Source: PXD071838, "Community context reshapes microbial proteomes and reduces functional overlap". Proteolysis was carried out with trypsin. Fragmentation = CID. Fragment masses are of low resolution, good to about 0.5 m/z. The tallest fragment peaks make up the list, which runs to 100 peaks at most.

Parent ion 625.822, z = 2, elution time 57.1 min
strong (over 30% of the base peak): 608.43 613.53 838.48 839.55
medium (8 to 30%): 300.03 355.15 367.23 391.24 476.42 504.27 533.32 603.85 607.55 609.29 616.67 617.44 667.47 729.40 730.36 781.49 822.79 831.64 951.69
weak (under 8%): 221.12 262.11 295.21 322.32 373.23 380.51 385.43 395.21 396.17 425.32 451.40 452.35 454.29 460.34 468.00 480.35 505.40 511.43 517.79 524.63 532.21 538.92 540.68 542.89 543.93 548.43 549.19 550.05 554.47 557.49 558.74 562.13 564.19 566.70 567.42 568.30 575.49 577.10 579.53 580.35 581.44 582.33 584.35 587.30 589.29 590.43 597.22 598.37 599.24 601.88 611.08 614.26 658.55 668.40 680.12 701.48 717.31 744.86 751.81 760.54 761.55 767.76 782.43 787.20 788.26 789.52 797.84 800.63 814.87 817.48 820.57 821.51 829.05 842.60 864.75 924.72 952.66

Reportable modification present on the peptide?
Negative.

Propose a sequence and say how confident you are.
  EGLIGNYLESR (0.99)

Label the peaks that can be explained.
391.24 [y3]; 504.27 [y4]; 667.47 [y5]; 781.49 [y6]; 838.48 [y7]; 951.69 [y8]; 476.42 [y8++]; 300.03 [b3]; 584.35 [b6]; 395.21 [b4-H2O]; 452.35 [b5-H2O]; 729.40 [b7-H2O]; 842.60 [b8-H2O]; 616.67 [p-H2O++]; 505.40 [y4 isotope]; 668.40 [y5 isotope]; 782.43 [y6 isotope]; 839.55 [y7 isotope]; 952.66 [y8 isotope]

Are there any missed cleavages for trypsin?
No missed cleavages.

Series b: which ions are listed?
b3 and b6.

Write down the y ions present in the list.
y3, y4, y5, y6, y7 and y8.

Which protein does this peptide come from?
Type VII secretion protein EssC, C-terminal domain-containing protein (SAMN02745229_00377, A0A1M5SRS4, Butyrivibrio fibrisolvens), residues 904 to 914.